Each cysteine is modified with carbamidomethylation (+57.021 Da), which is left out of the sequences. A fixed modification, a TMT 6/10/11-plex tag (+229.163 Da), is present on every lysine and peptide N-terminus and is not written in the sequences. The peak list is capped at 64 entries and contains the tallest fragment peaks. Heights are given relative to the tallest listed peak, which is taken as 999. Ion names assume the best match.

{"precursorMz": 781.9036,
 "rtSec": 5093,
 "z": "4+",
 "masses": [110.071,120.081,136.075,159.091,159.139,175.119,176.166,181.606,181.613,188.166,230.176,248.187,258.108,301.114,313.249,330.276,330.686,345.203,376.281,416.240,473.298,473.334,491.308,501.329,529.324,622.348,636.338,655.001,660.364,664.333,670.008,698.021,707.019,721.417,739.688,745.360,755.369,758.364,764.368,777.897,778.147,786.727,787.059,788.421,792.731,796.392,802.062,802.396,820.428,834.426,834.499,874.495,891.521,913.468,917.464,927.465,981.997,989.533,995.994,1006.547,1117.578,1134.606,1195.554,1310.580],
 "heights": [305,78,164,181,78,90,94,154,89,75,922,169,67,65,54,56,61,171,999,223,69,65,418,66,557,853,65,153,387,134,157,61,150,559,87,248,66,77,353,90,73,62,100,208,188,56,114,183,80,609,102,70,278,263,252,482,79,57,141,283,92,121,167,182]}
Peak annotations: y1+ at 376.281, y2+ at 491.308, y3+ at 622.348, y4+ at 721.417, y5+ at 834.499, y6+ at 891.521, y7+ at 1006.547, y8+ at 1134.606, y9++ at 636.338, b1+ at 345.203, b2+ at 416.240, b3+ at 529.324, b4+ at 660.364, b5+ at 788.421, b6+ at 917.464, b8+ at 1195.554, b9+ at 1310.580, b10++ at 834.426, b11++ at 927.465, b12++ at 995.994, b12+++ at 664.333, b13+++ at 707.019, b14+++ at 745.360, b15+++ at 764.368, b16+++ at 802.062, y2-H2O+ at 473.298, y6-NH3+ at 874.495, y8-NH3+ at 1117.578, a3+ at 501.329, internal-QE at 258.108, internal-QDG at 301.114, imm(H) at 110.071, imm(Y) at 136.075, imm(W) at 159.091, b16+++ isotope at 802.396
Leading candidate: DALMQEYDDKWHQDGLVMDK 0.99
Chemical formula: C129[13C]12H217N30[15N]3O42S2 | Calculated monoisotopic mass: 3123.5614 Da | Precursor mass error: +7.6 ppm | Backbone bonds with an ion: 18 of 19 | Neutral mass: 3123.585 Da

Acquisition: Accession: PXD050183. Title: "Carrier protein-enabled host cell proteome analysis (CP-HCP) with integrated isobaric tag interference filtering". The sample under study is from Escherichia coli. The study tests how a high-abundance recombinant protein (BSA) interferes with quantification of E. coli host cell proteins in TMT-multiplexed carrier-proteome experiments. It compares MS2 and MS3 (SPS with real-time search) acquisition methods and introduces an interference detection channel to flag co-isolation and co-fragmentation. Sample details: strain: DH5-alpha; material: cell lysate digest; medium: LB broth. Peptides were produced with trypsin as the protease. For these measurements the instrument was Orbitrap Fusion and fragmentation was done by HCD.